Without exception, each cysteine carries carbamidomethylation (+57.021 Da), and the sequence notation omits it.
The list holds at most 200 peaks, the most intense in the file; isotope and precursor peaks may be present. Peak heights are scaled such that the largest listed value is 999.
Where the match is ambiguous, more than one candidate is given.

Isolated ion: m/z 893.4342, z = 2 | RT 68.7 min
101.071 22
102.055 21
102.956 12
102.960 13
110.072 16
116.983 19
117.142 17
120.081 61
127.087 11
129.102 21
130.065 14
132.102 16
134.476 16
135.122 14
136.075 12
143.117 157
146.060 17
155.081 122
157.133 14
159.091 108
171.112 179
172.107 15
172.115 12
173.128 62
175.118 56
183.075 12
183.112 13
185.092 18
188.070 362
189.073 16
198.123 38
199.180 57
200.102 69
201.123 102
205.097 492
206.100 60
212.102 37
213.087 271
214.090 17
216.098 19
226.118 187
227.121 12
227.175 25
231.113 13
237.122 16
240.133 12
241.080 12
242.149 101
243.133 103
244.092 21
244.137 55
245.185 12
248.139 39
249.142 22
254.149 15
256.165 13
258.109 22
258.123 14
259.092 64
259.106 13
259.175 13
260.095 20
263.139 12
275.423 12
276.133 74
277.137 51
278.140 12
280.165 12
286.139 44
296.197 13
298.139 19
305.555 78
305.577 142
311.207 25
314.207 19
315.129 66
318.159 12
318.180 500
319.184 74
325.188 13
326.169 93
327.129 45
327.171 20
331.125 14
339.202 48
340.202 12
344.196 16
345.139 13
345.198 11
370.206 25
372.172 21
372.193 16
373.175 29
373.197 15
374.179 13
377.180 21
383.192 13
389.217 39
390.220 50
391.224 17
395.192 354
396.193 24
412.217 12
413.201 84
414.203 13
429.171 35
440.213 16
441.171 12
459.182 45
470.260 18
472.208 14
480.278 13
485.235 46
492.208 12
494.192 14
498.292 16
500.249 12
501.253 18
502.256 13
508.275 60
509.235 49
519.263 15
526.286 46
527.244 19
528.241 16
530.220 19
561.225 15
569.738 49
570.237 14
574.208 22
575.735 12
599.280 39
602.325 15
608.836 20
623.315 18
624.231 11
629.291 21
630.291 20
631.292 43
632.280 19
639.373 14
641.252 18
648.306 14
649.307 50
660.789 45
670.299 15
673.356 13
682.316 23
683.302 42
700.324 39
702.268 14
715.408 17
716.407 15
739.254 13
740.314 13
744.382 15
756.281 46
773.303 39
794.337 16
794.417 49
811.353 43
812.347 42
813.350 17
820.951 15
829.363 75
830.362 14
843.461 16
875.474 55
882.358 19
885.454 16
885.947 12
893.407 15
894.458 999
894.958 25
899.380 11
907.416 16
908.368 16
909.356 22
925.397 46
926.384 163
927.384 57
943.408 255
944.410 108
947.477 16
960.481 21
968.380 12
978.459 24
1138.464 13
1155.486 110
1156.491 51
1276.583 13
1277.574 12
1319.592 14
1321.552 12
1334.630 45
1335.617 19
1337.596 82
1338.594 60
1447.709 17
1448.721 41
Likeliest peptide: AVAQDNTENPDLSIIW (prob. 0.99)
PTMs: none; Formula: C78H120N20O28; Error: -2.4 ppm; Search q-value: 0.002; From protein: Calsequestrin-1 (Casq1, O09165); Species: Mus musculus; Measured neutral mass: 1784.854 Da
Peak identities: 101.071 [immonium Q]; 102.055 [immonium E]; 143.117 [a2]; 159.091 [immonium W]; 171.112 [b2]; 172.115 [b2 13C]; 205.097 [y1]; 206.100 [y1 13C]; 242.149 [b3]; 296.197 [internal LSI-H2O]; 314.207 [internal LSI]; 315.129 [internal AQD]; 318.180 [y2]; 319.184 [y2 13C]; 326.169 [internal PDL]; 327.129 [internal NPD]; 327.171 [internal PDL 13C]; 331.125 [internal DNT]; 345.139 [internal NTE]; 370.206 [b4]; 413.201 [internal PDLS]; 414.203 [internal PDLS 13C]; 429.171 [internal AQDN]; 440.213 [internal NPDL]; 459.182 [internal QDNT]; 485.235 [b5]; 526.286 [internal PDLSI]; 599.280 [b6]; 639.373 [internal PDLSII]; 682.316 [b7-H2O]; 683.302 [b7-NH3]; 700.324 [b7]; 811.353 [b8-H2O]; 829.363 [b8]; 830.362 [b8 13C]; 843.461 [y7]; 925.397 [b9-H2O]; 926.384 [b9-NH3]; 927.384 [b9-NH3 13C]; 943.408 [b9]; 944.410 [b9 13C]; 1138.464 [b11-NH3]; 1155.486 [b11]; 1156.491 [b11 13C]; 1337.596 [b13-H2O]; 1338.594 [b13-H2O 13C]

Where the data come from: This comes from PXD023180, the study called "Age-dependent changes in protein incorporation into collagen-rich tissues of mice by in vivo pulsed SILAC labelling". The sample is from Mus musculus. The protease here was trypsin. Fragmentation mode: HCD.